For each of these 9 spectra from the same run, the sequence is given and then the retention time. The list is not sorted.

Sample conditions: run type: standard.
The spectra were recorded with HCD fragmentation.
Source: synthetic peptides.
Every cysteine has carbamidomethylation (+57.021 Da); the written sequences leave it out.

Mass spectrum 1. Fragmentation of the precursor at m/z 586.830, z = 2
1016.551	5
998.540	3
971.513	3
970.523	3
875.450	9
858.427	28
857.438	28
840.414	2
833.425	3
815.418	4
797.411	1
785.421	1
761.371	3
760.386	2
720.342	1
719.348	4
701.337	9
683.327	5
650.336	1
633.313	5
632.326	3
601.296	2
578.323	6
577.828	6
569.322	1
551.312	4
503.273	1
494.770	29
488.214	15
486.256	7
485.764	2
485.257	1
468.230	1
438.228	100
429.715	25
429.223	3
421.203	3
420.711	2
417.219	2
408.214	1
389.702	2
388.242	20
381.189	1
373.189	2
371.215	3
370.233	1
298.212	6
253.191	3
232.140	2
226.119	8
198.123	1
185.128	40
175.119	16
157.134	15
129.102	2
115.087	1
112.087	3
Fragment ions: 438.228 y7^2; 185.128 b2; 494.770 y8^2; 858.427 y7-NH3; 857.438 y7-H2O; 429.715 y7-NH3^2; 388.242 y3; 175.119 y1; 157.134 a2; 488.214 int PQFD; 701.337 int PQFDGR; 875.450 y7; 226.119 int PQ; 486.256 y8-NH3^2; 578.323 p-NH3^2; 298.212 b3; 577.828 p-H2O^2; 633.313 y5-NH3; 551.312 y9^2; 998.540 b9; 429.223 y7-H2O^2; 971.513 y8-NH3; 112.087 R-NH3 immonium; 632.326 y5-H2O; 761.371 y6-NH3; 371.215 y3-NH3; 970.523 y8-H2O; 760.386 y6-H2O; 485.764 y8-H2O^2; 389.702 y6^2; 373.189 int PQF; 503.273 y4; 650.336 y5; 198.123 int PQ-CO; 370.233 y3-H2O; 485.257 y4-H2O; 381.189 y6-NH3^2; 785.421 b7
Possible sequences:
  ALLPQFDGRR - 99%
Elution time: 33.3 minutes

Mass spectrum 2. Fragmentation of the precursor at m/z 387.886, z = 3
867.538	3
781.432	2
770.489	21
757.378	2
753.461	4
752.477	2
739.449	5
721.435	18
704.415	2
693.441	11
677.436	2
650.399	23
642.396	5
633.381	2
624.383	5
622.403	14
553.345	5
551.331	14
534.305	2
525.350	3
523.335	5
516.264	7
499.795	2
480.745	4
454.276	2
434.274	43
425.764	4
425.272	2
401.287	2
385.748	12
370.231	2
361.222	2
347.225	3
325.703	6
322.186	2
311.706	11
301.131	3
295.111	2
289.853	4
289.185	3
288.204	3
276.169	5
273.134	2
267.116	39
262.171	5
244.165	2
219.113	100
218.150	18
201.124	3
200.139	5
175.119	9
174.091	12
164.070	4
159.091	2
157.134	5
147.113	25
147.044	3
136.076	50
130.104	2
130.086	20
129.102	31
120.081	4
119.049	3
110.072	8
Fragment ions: 136.076 Y immonium; 434.274 y8^2; 267.116 a2; 129.102 y1-H2O; 147.113 y1; 650.399 int PPRSLV; 770.489 y7; 130.086 y1-NH3; 218.150 y2; 551.331 int PPRSL; 385.748 y7^2; 624.383 int PRSLVA; 553.345 int PRSLV; 200.139 y2-H2O; 753.461 y7-NH3; 289.853 y8^3; 425.764 y8-NH3^2; 201.124 y2-NH3; 867.538 y8; 499.795 y9^2; 752.477 y7-H2O; 425.272 y8-H2O^2; 295.111 b2; 454.276 int PRSL; 130.104 y1-H2O isotope
Possible sequences:
  YMPPRSLVAK - 99%
Elution time: 25.0 minutes

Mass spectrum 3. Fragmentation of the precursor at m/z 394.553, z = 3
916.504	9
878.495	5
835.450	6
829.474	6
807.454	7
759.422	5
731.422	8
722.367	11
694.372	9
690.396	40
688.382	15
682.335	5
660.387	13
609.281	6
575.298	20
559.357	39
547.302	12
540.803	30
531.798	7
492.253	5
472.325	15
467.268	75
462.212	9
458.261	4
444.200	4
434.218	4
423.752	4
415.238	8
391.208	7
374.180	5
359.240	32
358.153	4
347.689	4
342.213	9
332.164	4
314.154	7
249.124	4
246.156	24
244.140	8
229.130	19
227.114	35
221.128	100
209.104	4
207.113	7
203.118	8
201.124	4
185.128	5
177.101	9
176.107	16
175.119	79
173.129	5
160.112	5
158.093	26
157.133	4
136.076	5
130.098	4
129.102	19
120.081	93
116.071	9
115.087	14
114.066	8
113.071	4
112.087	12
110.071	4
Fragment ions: 221.128 a2; 120.081 F immonium; 175.119 y1; 467.268 y8^2; 690.396 y6; 559.357 y5; 359.240 y3; 540.803 y9^2; 158.093 y1-NH3; 246.156 y2; 229.130 y2-NH3; 472.325 y4; 112.087 R-NH3 immonium; 916.504 y8-NH3; 462.212 int SRMS; 342.213 y3-NH3; 244.140 int SR; 415.238 y7-NH3^2; 391.208 int FSR; 314.154 int MSL-H2O; 531.798 y9-H2O^2; 829.474 y7-NH3; 492.253 b4; 173.129 int SL-CO; 185.128 int LA; 332.164 int MSL; 201.124 int SL; 249.124 b2; 157.133 int LA-CO; 423.752 y7^2; 458.261 y8-H2O^2
Possible sequences:
  TFSRMSLLAR - 99%
Elution time: 32.6 minutes

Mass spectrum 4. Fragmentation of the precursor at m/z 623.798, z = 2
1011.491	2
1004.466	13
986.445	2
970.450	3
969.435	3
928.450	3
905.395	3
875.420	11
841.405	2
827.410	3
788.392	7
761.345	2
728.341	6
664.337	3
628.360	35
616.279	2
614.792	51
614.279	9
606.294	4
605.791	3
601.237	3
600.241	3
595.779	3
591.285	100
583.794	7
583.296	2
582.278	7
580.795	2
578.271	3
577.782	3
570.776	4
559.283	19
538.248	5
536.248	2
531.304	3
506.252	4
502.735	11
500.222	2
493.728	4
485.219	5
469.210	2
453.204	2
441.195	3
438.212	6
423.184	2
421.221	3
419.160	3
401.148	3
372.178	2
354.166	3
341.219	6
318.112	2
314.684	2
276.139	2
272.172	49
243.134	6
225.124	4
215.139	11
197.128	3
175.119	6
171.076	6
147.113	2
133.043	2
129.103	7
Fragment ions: 614.792 p-H2O^2; 628.360 y5; 559.283 y9^2; 1004.466 y8; 215.139 a2; 875.420 y7; 502.735 y8^2; 788.392 y6; 175.119 y1; 243.134 b2; 438.212 y7^2; 493.728 y8-H2O^2; 225.124 b2-H2O; 354.166 b3-H2O; 531.304 y4; 601.237 b5-H2O; 441.195 b4-H2O; 372.178 b3; 133.043 C(cam) immonium; 986.445 y8-H2O; 314.684 y5^2
Possible sequences:
  ELESCPPKMR - 99%
Elution time: 19.0 minutes

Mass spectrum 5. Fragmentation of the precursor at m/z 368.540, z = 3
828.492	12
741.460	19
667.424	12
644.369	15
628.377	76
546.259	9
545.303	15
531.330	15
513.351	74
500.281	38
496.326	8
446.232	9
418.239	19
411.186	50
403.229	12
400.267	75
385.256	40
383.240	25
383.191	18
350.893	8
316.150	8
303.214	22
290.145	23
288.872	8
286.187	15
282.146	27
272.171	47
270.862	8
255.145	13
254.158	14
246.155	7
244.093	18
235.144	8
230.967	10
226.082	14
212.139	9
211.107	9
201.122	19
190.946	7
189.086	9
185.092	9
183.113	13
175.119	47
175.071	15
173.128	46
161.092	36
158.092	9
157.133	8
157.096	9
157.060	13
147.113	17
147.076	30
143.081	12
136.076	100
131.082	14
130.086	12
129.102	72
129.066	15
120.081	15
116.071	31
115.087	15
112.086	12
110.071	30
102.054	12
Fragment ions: 628.377 y5; 400.267 y3; 513.351 y4; 129.102 y1-H2O; 161.092 a2; 383.240 y3-NH3; 303.214 y2; 741.460 y6; 147.113 y1; 286.187 y2-NH3; 828.492 y7; 112.086 R-NH3 immonium; 130.086 y1-NH3; 189.086 b2; 496.326 y4-NH3; 316.150 int SID
Possible sequences:
  TSSSIDLPRK - 99%
Elution time: 20.3 minutes

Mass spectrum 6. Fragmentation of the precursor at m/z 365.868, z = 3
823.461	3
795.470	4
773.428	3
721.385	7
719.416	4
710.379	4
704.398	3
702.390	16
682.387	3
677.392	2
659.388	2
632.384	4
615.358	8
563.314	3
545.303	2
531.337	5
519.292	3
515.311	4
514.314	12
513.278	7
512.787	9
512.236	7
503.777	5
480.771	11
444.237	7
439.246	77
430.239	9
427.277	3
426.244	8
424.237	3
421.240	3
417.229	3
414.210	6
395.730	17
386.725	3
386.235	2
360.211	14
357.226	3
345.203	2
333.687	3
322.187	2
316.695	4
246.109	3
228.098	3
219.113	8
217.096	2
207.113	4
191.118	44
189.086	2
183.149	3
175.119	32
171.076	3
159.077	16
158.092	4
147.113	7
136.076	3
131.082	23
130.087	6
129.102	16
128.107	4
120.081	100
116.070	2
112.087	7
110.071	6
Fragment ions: 120.081 F immonium; 439.246 y8^2; 191.118 a2; 175.119 y1; 131.082 int SA-CO; 395.730 y7^2; 159.077 int SA; 702.390 y6-NH3; 360.211 y6^2; 514.314 y4-NH3; 430.239 y8-H2O^2; 219.113 b2; 615.358 y5-NH3; 112.087 R-NH3 immonium; 503.777 y9-H2O^2; 531.337 y4; 719.416 y6; 316.695 y5^2; 632.384 y5; 158.092 y1-NH3; 386.725 y7-H2O^2; 357.226 int SLR; 427.277 y3-NH3; 773.428 y7-NH3; 228.098 int SAS-H2O; 246.109 int SAS; 171.076 int ST-H2O; 189.086 int ST
Possible sequences:
  AFSASTSLRR - 99%
Elution time: 19.8 minutes

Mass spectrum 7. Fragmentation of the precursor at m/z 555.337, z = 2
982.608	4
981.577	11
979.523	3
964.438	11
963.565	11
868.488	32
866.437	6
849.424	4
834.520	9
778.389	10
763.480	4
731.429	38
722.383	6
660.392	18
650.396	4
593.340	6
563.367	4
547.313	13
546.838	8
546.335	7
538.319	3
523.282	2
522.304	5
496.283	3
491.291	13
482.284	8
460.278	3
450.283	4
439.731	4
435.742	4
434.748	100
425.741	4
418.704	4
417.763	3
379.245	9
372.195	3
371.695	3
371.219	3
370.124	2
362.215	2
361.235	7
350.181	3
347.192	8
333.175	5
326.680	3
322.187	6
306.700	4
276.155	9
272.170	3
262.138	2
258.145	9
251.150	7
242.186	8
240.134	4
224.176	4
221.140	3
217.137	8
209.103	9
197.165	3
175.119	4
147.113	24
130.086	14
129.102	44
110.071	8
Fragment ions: 434.748 y8^2; 129.102 y1-H2O; 731.429 y7; 868.488 y8; 147.113 y1; 660.392 y6; 130.086 y1-NH3; 547.313 y5; 491.291 y9^2; 981.577 y9; 963.565 b9; 258.145 y2-H2O; 276.155 y2; 209.103 int HA; 834.520 b8; 379.245 b3; 347.192 y3; 110.071 H immonium; 546.838 p-H2O^2 isotope; 482.284 b9^2; 242.186 b2; 546.335 p-H2O^2; 361.235 b3-H2O; 251.150 int LH; 322.187 y6-NH3^2; 224.176 b2-H2O; 763.480 b7; 450.283 b4; 563.367 b5; 425.741 y8-H2O^2; 650.396 b6; 460.278 y4; 417.763 b8^2; 362.215 b3-NH3
Possible sequences:
  KLHALSLAEK - 99%
Elution time: 22.1 minutes

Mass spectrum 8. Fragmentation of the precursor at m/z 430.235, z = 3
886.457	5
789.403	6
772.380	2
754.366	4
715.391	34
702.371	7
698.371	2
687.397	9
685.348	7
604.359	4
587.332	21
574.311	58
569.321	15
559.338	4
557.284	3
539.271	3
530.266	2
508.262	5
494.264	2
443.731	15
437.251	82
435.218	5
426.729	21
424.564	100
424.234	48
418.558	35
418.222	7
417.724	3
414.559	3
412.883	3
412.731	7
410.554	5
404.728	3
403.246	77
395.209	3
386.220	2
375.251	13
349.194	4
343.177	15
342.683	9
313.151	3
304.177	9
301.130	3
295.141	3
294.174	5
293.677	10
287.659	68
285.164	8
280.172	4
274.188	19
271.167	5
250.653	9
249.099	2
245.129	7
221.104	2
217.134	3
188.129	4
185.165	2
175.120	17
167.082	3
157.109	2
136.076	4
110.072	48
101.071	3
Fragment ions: 424.564 p-NH3^3; 437.251 y3; 403.246 b3; 287.659 y4^2; 574.311 y4; 424.234 p-H2O^3; 110.072 H immonium; 715.391 b6; 587.332 b5; 426.729 b7^2; 274.188 y2; 175.120 y1; 569.321 b5-H2O; 343.177 y5-NH3^2; 443.731 y7^2; 375.251 a3; 687.397 a6; 250.653 b4^2; 304.177 b2; 285.164 b5-H2O^2; 702.371 y5; 685.348 y5-NH3; 789.403 y6; 886.457 y7; 435.218 y7-NH3^2; 508.262 b8^2; 559.338 a5; 349.194 b6-H2O^2; 136.076 Y immonium; 301.130 int HY; 101.071 Q immonium; 417.724 b7-H2O^2; 395.209 y6^2; 295.141 int PSQ-H2O; 313.151 int PSQ; 557.284 y4-NH3; 772.380 y6-NH3; 157.109 y1-H2O; 386.220 b3-NH3; 698.371 b6-NH3
Possible sequences:
  RFVPSQHYVR - 99%
Elution time: 18.7 minutes

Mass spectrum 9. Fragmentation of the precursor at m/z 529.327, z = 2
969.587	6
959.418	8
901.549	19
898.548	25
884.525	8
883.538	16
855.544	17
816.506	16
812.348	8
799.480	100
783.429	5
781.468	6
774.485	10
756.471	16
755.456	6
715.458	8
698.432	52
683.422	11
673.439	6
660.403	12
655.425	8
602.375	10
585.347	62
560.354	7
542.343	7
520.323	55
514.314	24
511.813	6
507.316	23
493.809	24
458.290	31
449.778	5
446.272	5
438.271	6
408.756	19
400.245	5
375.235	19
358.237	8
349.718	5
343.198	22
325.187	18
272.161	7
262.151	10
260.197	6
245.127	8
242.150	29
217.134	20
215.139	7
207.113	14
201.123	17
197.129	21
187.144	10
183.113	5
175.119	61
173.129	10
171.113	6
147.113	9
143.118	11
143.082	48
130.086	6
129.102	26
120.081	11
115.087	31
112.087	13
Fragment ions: 799.480 y7-NH3; 585.347 y5-NH3; 175.119 y1; 520.323 p-H2O^2; 698.432 y6-NH3; 143.082 b2; 458.290 y8^2; 115.087 a2; 242.150 b3; 898.548 y8-NH3; 493.809 y9^2; 514.314 y4-NH3; 343.198 b4; 197.129 int TL-H2O; 375.235 y3; 408.756 y7^2; 325.187 b4-H2O; 201.123 int VT; 855.544 a9; 816.506 y7; 883.538 b9; 112.087 R-NH3 immonium; 683.422 b7; 143.118 int AV-CO; 187.144 int TL-CO; 262.151 y2; 602.375 y5; 173.129 int VT-CO; 715.458 y6; 358.237 y6^2; 655.425 a7; 245.127 y2-NH3; 215.139 int TL; 272.161 int AVT; 969.587 y9-NH3; 438.271 b5-H2O; 171.113 int AV; 449.778 y8-NH3^2; 183.113 int VT-H2O; 349.718 y6-NH3^2; 400.245 y7-NH3^2
Possible sequences:
  AAVTLARLSR - 99%
Elution time: 26.6 minutes